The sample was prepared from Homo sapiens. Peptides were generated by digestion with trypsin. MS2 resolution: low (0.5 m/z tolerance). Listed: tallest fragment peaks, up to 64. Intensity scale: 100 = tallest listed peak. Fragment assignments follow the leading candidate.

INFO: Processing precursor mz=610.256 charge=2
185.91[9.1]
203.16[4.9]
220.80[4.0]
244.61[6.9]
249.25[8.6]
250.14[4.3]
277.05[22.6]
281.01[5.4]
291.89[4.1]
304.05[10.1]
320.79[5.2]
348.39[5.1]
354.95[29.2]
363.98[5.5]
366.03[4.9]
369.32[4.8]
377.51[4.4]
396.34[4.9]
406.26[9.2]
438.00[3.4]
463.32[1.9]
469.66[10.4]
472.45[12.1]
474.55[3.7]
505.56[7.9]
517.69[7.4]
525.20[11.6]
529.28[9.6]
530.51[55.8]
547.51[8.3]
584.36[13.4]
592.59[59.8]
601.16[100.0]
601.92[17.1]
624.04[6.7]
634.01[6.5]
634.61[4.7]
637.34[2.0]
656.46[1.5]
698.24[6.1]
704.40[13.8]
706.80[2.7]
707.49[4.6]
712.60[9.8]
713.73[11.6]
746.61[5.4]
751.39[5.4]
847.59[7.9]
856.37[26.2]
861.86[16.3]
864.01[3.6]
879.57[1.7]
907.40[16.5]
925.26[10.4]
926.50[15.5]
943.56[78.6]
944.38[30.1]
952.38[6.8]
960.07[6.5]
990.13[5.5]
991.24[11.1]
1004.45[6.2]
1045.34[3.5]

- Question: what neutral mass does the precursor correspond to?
  1218.497 Da, the result of (m/z minus 1.00728) times 2.

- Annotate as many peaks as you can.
  584.36: y4
712.60: y5
856.37: y7
943.56: y8
472.45: y8^2
277.05: b2
1045.34: b9
926.50: y8-NH3
249.25: a2
601.16: precursor-H2O^2
944.38: y8 M+1

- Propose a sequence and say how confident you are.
  FESSGQDM[Oxidation]FR (confidence 0.99)